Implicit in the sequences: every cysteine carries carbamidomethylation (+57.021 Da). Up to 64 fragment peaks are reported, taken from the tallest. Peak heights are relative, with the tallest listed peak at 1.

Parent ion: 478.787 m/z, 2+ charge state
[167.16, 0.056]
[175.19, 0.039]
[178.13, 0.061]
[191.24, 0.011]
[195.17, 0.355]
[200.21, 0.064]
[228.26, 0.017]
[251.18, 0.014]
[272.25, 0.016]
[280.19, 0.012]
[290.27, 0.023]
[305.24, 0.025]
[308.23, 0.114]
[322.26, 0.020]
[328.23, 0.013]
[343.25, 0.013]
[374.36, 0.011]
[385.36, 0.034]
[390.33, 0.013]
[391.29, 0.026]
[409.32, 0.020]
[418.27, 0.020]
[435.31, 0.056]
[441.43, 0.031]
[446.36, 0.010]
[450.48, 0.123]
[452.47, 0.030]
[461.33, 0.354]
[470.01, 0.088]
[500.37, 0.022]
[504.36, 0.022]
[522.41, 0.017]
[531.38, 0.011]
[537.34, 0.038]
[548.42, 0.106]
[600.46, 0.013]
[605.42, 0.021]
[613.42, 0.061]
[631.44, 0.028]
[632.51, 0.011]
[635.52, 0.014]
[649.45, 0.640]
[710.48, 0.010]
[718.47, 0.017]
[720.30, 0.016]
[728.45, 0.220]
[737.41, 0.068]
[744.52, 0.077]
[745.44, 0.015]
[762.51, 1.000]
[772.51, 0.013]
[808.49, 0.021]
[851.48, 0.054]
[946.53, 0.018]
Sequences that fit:
1. GHLTLLFR | 99%
Mods: none
Calculated monoisotopic mass: 955.5603 Da
Matched intensity: 69%
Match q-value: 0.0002
Marked peaks:
[167.16, 0.056] (a2)
[175.19, 0.039] (y1)
[178.13, 0.061] (b2-17)
[191.24, 0.011] (?)
[195.17, 0.355] (b2)
[200.21, 0.064] (?)
[228.26, 0.017] (?)
[251.18, 0.014] (?)
[272.25, 0.016] (?)
[280.19, 0.012] (?)
[290.27, 0.023] (b3-18)
[305.24, 0.025] (y2-17)
[308.23, 0.114] (b3)
[322.26, 0.020] (y2)
[328.23, 0.013] (?)
[343.25, 0.013] (?)
[374.36, 0.011] (?)
[385.36, 0.034] (?)
[390.33, 0.013] (?)
[391.29, 0.026] (b4-18)
[409.32, 0.020] (b4)
[418.27, 0.020] (y3-17)
[435.31, 0.056] (y3)
[441.43, 0.031] (?)
[446.36, 0.010] (?)
[450.48, 0.123] (y7^2)
[452.47, 0.030] (?)
[461.33, 0.354] (?)
[470.01, 0.088] (p-18^2)
[500.37, 0.022] (?)
[504.36, 0.022] (b5-18)
[522.41, 0.017] (?)
[531.38, 0.011] (?)
[537.34, 0.038] (?)
[548.42, 0.106] (y4)
[600.46, 0.013] (?)
[605.42, 0.021] (?)
[613.42, 0.061] (?)
[631.44, 0.028] (y5-18)
[632.51, 0.011] (?)
[635.52, 0.014] (?)
[649.45, 0.640] (y5)
[710.48, 0.010] (?)
[718.47, 0.017] (?)
[720.30, 0.016] (?)
[728.45, 0.220] (?)
[737.41, 0.068] (?)
[744.52, 0.077] (y6-18)
[745.44, 0.015] (?)
[762.51, 1.000] (y6)
[772.51, 0.013] (?)
[808.49, 0.021] (?)
[851.48, 0.054] (?)
[946.53, 0.018] (?)

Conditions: Sample details: run type: fraction series; organism: Candidatus Nanohaloarchaeum antarcticus with Halorubrum lacusprofundi (enrichment co-culture); material: cells (whole cell protein extract); extract: SDS-PAGE gel slice, in-gel trypsin digest; fraction: gel slice 95-175 kDa. Enzyme: trypsin. MS instrument: Orbitrap Fusion Lumos. Low-resolution MS/MS; allow 0.5 m/z on fragment masses.